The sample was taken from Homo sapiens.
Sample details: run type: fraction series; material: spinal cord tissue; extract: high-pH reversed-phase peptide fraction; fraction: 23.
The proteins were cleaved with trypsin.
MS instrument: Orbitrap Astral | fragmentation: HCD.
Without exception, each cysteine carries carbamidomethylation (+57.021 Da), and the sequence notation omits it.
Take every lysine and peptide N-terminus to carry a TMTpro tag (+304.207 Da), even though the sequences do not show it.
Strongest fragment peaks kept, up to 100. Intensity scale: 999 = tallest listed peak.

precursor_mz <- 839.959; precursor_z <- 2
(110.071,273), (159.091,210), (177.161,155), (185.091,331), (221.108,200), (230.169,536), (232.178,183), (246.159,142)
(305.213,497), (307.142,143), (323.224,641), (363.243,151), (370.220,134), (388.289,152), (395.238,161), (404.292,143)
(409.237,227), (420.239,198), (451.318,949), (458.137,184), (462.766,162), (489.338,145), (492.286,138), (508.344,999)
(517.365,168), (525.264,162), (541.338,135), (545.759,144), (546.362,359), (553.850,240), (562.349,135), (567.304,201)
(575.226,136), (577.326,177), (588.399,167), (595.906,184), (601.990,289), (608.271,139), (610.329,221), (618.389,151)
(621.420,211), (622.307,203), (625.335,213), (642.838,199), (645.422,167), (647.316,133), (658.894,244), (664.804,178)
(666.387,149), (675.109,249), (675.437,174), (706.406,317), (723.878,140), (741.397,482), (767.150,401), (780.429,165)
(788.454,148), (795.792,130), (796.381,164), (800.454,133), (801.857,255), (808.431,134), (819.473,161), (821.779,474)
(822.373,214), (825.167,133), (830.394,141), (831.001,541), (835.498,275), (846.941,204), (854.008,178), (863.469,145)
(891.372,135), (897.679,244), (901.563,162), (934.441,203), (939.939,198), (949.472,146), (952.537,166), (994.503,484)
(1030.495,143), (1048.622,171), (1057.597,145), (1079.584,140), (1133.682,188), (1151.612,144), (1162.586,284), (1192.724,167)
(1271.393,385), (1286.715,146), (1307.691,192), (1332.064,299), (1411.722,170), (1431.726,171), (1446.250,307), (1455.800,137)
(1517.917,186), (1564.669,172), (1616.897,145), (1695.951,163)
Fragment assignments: 451.318: y1 | 508.344: y2 | 621.420: y3 | 420.239: b1 | 567.304: b2 | 666.387: b3 | 780.429: b4 | 835.498: y5-CH4SO | 305.213: tag ion
Putative IDs:
  DFVNM(+15.99)MLGK (prob. 70%)
  DFVNMM(+15.99)LGK (prob. 20%)
The doubt is over which residue is modified.
Source protein: Allograft inflammatory factor 1-like (AIF1L, Q9BQI0) | Protein positions: 107-115 | Protein's organism: Homo sapiens